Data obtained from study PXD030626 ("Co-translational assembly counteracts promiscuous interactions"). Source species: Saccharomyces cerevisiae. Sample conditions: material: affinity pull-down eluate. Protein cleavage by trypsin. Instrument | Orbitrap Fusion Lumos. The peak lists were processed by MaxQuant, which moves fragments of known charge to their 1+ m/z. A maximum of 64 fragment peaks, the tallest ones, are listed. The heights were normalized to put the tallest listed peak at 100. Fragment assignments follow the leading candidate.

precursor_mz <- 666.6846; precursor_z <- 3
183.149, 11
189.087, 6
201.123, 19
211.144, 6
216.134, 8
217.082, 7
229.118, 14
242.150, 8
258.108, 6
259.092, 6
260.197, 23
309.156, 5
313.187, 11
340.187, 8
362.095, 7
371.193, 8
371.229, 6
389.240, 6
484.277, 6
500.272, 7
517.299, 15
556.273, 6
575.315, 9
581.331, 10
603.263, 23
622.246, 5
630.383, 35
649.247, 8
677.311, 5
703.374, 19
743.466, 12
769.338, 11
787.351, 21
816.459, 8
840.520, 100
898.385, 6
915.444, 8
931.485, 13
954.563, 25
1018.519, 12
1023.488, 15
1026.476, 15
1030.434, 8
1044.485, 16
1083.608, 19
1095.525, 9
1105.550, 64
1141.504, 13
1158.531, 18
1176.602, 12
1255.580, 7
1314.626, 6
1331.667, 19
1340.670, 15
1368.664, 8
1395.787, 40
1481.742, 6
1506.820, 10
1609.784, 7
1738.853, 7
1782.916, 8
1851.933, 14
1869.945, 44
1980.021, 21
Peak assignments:
840.520  y7
1869.945  y16
1395.787  y12
630.383  y5
954.563  y8
603.263  b5
260.197  y2
787.351  b7
1083.608  y9
1158.531  b10
1044.485  b9
1340.670  a12
1026.476  b9-H2O
517.299  y4
1851.933  b16
1141.504  b10-NH3
743.466  y6
313.187  internal-PSK
183.149  internal-PI-CO
769.338  b7-H2O
581.331  internal-PILQE
1506.820  y13-H2O
915.444  b8
1782.916  y15
1368.664  b12
216.134  b2
371.193  internal-LQE
242.150  internal-LQ
217.082  internal-SE
1255.580  b11
500.272  y4-NH3
1738.853  b15
389.240  y3
556.273  internal-PSKEN
1481.742  b13
259.092  internal-EE
258.108  internal-QE
211.144  internal-PI
371.229  y3-H2O
484.277  internal-ILQE
189.087  internal-SE-CO
Candidate sequences:
1) KSEEEPSKENPILQELK (99%)
Molecular formula: C86H144N22O32
Calculated monoisotopic mass: 1997.0317 Da
Precursor error: +0.1 ppm
Intensity explained: 68%
Backbone bonds with an ion: 13 of 16
Source protein: Ubiquitin-binding protein CUE5 (CUE5, Q08412)
Species: Saccharomyces cerevisiae
Observed mass: 1997.032 Da
Residues whose order the peaks leave open: P6-S7